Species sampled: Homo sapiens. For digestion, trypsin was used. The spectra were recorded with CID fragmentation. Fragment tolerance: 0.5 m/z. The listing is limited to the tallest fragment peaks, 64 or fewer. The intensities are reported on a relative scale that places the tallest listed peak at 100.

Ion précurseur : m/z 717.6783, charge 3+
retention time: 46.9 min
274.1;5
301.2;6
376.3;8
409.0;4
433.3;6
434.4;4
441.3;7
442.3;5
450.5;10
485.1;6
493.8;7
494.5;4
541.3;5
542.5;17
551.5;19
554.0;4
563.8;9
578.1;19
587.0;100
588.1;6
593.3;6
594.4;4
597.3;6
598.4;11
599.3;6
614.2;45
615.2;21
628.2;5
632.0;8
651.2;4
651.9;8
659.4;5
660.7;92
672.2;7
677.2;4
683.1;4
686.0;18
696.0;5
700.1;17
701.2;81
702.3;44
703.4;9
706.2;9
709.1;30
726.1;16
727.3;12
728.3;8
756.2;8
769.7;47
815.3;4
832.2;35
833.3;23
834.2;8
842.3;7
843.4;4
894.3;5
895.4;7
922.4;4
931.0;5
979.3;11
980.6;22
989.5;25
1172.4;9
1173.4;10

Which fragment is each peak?
274.1	y2
614.2	y5
701.2	y6
832.2	y7
979.3	y8
301.2	b1
485.1	b3
598.4	b4
842.3	b6
551.5	b9(2+)
1172.4	b10
587.0	b10(2+)
660.7	b11(2+)
726.1	b12(2+)
769.7	b13(2+)
597.3	y5-NH3
683.1	y6-H2O
815.3	y7-NH3
651.2	b11-H2O(2+)
599.3	b4 13C
615.2	y5 13C
702.3	y6 13C
833.3	y7 13C
843.4	b6 13C

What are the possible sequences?
[TMT6plex]-APSLEDGSDAFMSPQDVR
P(correct): 99%

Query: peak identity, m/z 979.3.
The ion at m/z 979.3 is y8, corresponding to the last 8 residues (FMSPQDVR), charge 1+.

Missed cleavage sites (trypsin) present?
None.